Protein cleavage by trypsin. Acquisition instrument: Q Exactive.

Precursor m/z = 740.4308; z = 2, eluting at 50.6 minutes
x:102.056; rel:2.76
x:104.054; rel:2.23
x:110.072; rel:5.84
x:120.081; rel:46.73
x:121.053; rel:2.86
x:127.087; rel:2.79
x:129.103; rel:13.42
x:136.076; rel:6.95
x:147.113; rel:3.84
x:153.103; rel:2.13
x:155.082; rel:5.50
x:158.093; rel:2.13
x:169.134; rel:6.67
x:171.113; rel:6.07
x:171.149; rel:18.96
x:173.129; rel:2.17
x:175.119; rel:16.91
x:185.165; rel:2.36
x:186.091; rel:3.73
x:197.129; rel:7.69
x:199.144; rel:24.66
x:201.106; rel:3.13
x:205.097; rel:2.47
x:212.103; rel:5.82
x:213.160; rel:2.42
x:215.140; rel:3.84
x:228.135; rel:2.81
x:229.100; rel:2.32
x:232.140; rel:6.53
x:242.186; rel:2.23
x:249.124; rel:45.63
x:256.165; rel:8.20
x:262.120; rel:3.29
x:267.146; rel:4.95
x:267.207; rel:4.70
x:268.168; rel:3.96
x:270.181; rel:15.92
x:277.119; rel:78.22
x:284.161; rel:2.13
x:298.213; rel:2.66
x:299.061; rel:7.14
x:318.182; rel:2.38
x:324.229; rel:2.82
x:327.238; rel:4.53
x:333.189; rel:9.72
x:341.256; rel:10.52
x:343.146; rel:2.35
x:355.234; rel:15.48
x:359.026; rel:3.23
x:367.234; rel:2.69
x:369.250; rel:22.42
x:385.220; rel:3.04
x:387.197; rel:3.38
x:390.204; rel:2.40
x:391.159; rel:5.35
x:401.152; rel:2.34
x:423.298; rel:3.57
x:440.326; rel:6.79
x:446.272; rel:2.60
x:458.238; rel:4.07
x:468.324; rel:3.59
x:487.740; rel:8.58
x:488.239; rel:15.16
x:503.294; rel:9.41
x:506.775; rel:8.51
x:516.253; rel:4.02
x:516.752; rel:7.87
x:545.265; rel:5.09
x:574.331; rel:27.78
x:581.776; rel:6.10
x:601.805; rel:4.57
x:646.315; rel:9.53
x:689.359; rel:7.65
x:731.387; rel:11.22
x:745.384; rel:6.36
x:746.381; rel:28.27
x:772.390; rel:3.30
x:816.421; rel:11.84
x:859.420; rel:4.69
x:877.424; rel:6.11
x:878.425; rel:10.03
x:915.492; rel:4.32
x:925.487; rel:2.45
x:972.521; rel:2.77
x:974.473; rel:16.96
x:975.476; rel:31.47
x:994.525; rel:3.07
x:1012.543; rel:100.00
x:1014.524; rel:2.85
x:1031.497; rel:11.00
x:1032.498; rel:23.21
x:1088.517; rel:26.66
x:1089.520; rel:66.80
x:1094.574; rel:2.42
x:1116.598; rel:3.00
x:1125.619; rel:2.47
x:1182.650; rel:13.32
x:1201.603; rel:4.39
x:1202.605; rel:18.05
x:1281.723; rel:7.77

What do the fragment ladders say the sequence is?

Precursor (2+) at m/z 740.4308: neutral mass 1478.847 Da.

y ions: C-terminus first, starting mass water plus a proton (19.018):
y1 175.119: +156.101 = R
y3 387.197: +212.078 = possibly D + P (order not shown)
y4 458.238: +71.041 = A
y5 545.265: +87.027 = S
y6 646.315: +101.050 = T
y7 745.384: +99.069 = V
y8 816.421: +71.037 = A
y9 915.492: +99.071 = V
y10 1012.543: +97.051 = P
y11 1125.619: +113.076 = L/I
y12 1182.650: +57.031 = G
y13 1281.723: +99.073 = V
MH+ minus the last y ion: 198.13 = a mass that would fit V + V

b series, read from the N-terminus, starting from a proton (1.007):
b2 199.144: +198.137 = a mass that would fit V + V
b3 298.213: +99.069 = V
b4 355.234: +57.021 = G
b5 468.324: +113.090 = L/I

Partial sequence: {198.137}VGLPVAVTSA{212.078}R. Any L could be I.

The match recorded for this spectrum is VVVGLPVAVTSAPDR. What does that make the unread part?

The gap of 198.137 is VV, calculated 198.137.
The gap of 212.078 is PD, calculated 212.080.
The peptide's calculated mass is 1478.846 Da.

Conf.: very high
Labelled peaks: 175.119 y(1) | 387.197 y(3) | 458.238 y(4) | 545.265 y(5) | 646.315 y(6) | 745.384 y(7) | 816.421 y(8) | 915.492 y(9) | 1012.543 y(10) | 506.775 y(10)++ | 1125.619 y(11) | 1182.650 y(12) | 1281.723 y(13) | 199.144 b(2) | 298.213 b(3) | 355.234 b(4) | 468.324 b(5) | 158.093 y(1)-NH3 | 994.525 y(10)-H2O | 171.149 a(2) | 327.238 a(4) | 440.326 a(5) | 256.165 int VVG | 268.168 int GLP | 270.181 int VGL | 367.234 int VGLP | 369.250 int VVGL
Apparently also in the isolation window: FEIGGPMGDAGLTGR [z=2] - 232.140 y(2) | 277.119 b(2) | 333.189 y(3) | 390.204 b(3) | 446.272 y(4) | 503.294 y(5) | 574.331 y(6) | 689.359 y(7) | 746.381 y(8) | 877.424 y(9) | 974.473 y(10) | 1031.497 y(11) | 1088.517 y(12) | 1201.603 y(13)